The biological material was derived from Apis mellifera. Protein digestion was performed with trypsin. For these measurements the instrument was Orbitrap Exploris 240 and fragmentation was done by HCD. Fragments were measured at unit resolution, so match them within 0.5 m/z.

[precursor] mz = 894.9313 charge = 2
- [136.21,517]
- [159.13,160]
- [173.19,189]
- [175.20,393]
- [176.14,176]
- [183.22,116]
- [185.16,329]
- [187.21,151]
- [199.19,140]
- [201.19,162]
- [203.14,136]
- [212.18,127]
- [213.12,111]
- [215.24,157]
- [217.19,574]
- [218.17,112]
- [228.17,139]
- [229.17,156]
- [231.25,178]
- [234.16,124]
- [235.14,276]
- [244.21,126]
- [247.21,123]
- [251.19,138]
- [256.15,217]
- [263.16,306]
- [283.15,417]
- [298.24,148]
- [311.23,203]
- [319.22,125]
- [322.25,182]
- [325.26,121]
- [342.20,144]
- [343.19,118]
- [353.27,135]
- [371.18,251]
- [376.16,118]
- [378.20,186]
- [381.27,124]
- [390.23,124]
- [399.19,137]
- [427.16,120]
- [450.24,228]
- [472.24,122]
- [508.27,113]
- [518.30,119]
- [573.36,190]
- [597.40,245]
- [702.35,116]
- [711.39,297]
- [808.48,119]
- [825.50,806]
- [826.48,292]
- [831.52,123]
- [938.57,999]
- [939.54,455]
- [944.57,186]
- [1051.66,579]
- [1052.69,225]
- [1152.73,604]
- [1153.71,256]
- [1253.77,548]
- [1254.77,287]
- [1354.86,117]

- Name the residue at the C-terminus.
  Arginine, i.e. R.

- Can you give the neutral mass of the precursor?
  Using (m/z − 1.00728) × 2, the mass is 1787.848 Da.

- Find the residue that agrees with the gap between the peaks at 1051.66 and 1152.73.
  That is a gap of 101.07, so it matches threonine (T) (residue mass 101.05).

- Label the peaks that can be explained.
    175.20 y(1) +R
  322.25 y(2) +F
  450.24 y(3) +Q
  597.40 y(4) +F
  711.39 y(5) +N
  825.50 y(6) +N
  938.57 y(7) +L
  1051.66 y(8) +L
  1152.73 y(9) +T
  1253.77 y(10) +T
  1354.86 y(11) +T
  263.16 b(2) +FD
  378.20 b(3) +D
  808.48 y(6)-NH3
  518.30 b(5)-H2O
  235.14 a(2)
  508.27 a(5)
  826.48 y(6) isotope
  939.54 y(7) isotope
  1052.69 y(8) isotope
  1153.71 y(9) isotope
  1254.77 y(10) isotope

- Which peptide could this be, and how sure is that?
  * FDDGTTTLLNNFQFR, 99%

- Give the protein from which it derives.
  Protein draper isoform X1 (LOC552479, A0A7M7SRS1), residues 863 to 877.

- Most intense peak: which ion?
  The peak at m/z 938.57 is y(7): the last 7 residues (LNNFQFR), charge 1+.

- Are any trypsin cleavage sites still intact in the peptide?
  None.